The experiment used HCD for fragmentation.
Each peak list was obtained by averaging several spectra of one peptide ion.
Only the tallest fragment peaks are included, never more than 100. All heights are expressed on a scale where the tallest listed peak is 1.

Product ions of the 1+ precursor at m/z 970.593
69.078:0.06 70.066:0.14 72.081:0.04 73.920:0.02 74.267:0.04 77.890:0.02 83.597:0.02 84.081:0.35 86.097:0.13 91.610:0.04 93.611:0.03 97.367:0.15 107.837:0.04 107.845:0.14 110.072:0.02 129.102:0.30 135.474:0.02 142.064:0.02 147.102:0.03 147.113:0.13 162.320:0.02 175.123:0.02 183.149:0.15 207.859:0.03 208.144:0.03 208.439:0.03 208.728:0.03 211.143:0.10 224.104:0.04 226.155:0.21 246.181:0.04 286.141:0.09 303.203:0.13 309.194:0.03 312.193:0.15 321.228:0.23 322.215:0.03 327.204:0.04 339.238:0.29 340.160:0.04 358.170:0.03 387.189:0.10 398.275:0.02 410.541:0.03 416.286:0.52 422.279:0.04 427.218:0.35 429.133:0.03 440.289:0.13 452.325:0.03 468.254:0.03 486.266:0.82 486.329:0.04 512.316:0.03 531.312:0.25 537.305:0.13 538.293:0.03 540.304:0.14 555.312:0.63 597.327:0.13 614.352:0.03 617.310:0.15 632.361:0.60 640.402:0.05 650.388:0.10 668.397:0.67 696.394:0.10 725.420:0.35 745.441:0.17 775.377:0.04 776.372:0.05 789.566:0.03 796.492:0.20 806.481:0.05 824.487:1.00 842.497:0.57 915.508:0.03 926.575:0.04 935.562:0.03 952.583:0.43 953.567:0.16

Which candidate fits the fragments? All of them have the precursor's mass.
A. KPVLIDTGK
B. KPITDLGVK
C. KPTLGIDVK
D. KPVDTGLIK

B, which is KPITDLGVK.

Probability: 99%
Peak assignments:
m/z 70.07: immonium P
m/z 72.08: immonium V
m/z 84.08: immonium K-NH3
m/z 86.10: immonium L/I
m/z 129.10: y1-H2O
m/z 147.11: y1
m/z 183.15: internal-PI-CO
m/z 211.14: internal-PI
m/z 226.16: b2
m/z 246.18: y2
m/z 286.14: internal-DLG
m/z 303.20: y3
m/z 312.19: internal-PIT
m/z 339.24: b3
m/z 387.19: internal-TDLG
m/z 398.28: y4-H2O
m/z 416.29: y4
m/z 422.28: b4-H2O
m/z 427.22: internal-PITD
m/z 440.29: b4
m/z 531.31: y5
m/z 537.31: b5-H2O
m/z 540.30: internal-PITDL
m/z 555.31: b5
m/z 597.33: internal-PITDLG
m/z 614.35: y6-H2O
m/z 632.36: y6
m/z 640.40: a6
m/z 650.39: b6-H2O
m/z 668.40: b6
m/z 725.42: b7
m/z 745.44: y7
m/z 796.49: a8
m/z 806.48: b8-H2O
m/z 824.49: b8
m/z 842.50: y8
m/z 952.58: p-H2O
m/z 953.57: p-NH3